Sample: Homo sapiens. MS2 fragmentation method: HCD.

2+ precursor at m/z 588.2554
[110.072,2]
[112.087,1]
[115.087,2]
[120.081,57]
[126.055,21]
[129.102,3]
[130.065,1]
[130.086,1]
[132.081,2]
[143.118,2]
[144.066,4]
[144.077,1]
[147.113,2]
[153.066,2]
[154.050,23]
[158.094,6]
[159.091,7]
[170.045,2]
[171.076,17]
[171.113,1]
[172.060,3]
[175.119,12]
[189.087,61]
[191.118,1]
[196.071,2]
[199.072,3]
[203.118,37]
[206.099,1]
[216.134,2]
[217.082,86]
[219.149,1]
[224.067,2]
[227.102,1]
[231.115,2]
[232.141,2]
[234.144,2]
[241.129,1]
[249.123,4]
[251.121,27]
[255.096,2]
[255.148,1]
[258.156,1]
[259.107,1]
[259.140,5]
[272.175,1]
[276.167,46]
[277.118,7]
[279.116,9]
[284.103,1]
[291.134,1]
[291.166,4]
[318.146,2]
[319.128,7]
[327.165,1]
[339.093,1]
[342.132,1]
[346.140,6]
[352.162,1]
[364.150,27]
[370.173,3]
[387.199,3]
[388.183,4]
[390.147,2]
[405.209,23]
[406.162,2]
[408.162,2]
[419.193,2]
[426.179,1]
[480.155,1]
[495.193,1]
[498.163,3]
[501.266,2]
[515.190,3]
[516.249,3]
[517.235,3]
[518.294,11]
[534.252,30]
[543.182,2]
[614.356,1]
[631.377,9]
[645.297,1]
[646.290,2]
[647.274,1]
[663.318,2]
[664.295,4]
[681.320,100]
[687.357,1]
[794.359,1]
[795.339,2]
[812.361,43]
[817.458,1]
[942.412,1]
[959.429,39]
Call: SEFMFEETR, 0.99
Chemical formula: C51H74N12O18S; Calculated monoisotopic mass: 1174.4965 Da; Backbone bonds with an ion: 7 of 8; From protein: Long-chain specific acyl-CoA dehydrogenase, mitochondrial (ACADL, P28330); Neutral mass: 1174.496 Da
Peak labels:
ion	m/z
R-NH3 immonium	112.087
F immonium	120.081
y1-NH3	158.094
y1	175.119
a2	189.087
b2-H2O	199.072
b2	217.082
internal EF-CO	249.123
internal FM-CO	251.121
y2-H2O	258.156
internal EF-H2O	259.107
y2-NH3	259.140
y2	276.167
internal EF	277.118
internal FM	279.116
b3-H2O	346.140
b3	364.150
y3-H2O	387.199
y3-NH3	388.183
internal EFM-H2O	390.147
y3	405.209
internal FEE	406.162
internal EFM	408.162
b4	495.193
y4	534.252
y5-NH3	664.295
y5	681.320
y6-NH3	795.339
y6	812.361
y7	959.429